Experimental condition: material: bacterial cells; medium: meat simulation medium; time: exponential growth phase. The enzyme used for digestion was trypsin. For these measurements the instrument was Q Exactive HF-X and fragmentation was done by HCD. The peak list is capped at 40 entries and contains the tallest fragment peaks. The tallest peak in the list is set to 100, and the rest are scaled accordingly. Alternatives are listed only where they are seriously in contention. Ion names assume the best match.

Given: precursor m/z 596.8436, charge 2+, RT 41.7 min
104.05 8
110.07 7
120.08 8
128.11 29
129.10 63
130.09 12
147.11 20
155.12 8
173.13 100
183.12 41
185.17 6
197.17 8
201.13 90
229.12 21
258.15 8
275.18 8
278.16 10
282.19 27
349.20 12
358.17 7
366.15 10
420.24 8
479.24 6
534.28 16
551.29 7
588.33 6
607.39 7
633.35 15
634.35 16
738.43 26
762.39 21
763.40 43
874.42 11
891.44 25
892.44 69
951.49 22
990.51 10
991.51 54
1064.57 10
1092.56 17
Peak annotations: 147.11 (y1), 275.18 (y2), 551.29 (y4), 951.49 (y8), 1064.57 (y9), 129.10 (y1-H2O), 130.09 (y1-NH3), 258.15 (y2-NH3), 588.33 (prec-NH3++), 120.08 (imm F)
Assignment: KIDATLFEQK (fairly confident)
Mods: none | Chemical formula: C54H89N13O17 | Calculated mass: 1191.6499 Da | Intensity explained: 19% | Bonds covered: 5 of 9 | Protein match: Phosphoserine phosphatase (CNY62_07885, A0A1D2JVZ4)
Further peaks fit a co-eluting peptide: VTVEEVNAAMK (2+, m/z 595.82): 201.13 (b2), 278.16 (y2), 349.20 (y3), 534.28 (y5), 633.35 (y6), 762.39 (y7), 891.44 (y8), 990.51 (y9)